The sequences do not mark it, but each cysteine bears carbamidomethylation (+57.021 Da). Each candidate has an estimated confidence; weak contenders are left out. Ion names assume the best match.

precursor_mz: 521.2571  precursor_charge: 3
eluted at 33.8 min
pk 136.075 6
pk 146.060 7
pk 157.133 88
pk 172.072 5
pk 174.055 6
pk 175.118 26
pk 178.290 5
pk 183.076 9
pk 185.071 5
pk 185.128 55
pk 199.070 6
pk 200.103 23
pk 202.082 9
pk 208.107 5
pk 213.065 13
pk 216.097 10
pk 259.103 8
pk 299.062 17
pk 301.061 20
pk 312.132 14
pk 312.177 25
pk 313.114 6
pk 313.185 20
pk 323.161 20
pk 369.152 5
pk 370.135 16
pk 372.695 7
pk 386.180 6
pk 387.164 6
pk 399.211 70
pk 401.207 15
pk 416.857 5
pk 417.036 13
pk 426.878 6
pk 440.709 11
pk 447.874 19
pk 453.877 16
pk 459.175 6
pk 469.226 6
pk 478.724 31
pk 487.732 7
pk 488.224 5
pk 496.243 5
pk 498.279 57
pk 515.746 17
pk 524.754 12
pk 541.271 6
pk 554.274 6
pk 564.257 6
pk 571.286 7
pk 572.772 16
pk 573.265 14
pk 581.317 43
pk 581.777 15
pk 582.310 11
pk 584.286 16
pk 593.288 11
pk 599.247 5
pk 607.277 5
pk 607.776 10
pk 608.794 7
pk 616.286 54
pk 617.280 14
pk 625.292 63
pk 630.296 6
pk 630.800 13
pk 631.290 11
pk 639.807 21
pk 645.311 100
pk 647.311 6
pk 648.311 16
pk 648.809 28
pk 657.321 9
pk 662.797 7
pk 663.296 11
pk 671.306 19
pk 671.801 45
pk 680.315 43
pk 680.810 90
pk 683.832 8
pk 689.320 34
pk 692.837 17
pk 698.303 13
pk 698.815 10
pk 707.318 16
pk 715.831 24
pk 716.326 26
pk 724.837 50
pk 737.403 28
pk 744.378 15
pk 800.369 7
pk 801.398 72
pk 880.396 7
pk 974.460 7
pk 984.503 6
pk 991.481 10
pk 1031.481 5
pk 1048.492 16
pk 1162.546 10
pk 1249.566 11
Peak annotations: 175.12 y1, 312.18 y2, 399.21 y3, 498.28 y4, 645.31 y5, 323.16 y5^2, 744.38 y6, 372.70 y6^2, 801.40 y7, 401.21 y7^2, 991.48 y8, 496.24 y8^2, 1048.49 y9, 524.75 y9^2, 1162.55 y10, 581.78 y10^2, 1249.57 y11, 625.29 y11^2, 689.32 y12^2, 724.84 y13^2, 185.13 b2, 313.19 b3, 571.29 b6, 581.32 y5-CH4SO, 737.40 y7-CH4SO, 974.46 y8-NH3, 487.73 y8-NH3^2, 984.50 y9-CH4SO, 1031.48 y9-NH3, 515.75 y9-H2O^2, 572.77 y10-H2O^2, 573.27 y10-NH3^2, 616.29 y11-H2O^2, 657.32 y12-CH4SO^2, 680.32 y12-H2O^2, 680.81 y12-NH3^2, 692.84 y13-CH4SO^2, 715.83 y13-H2O^2, 716.33 y13-NH3^2, 800.37 b8-H2O, 157.13 a2, 172.07 int(NG), 200.10 int(AQ), 202.08 int(SN), 216.10 int(QS), 259.10 int(SNG), 387.16 int(QSNG)
Rank 1: LAQSNGW[Trp->Kynurenin]GVM[Oxidation]VSHR
ID confidence: 0.90
Modifications: oxidation to kynurenine on W7 and oxidation on M10
Elemental formula: C65H104N22O21S
Monoisotopic mass: 1560.7467 Da
Intensity explained: 68%
Bond coverage: 13 of 13
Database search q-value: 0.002
Neutral mass: 1560.749 Da

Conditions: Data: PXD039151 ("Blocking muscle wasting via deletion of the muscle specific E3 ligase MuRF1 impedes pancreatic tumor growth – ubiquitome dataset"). Sample species: Mus musculus. Recorded for this sample: material: tibialis anterior muscle (pooled); extract: diGly (K-ε-GG) ubiquitin remnant peptide enrichment. Protease: trypsin. Acquired on Orbitrap Fusion Lumos with HCD.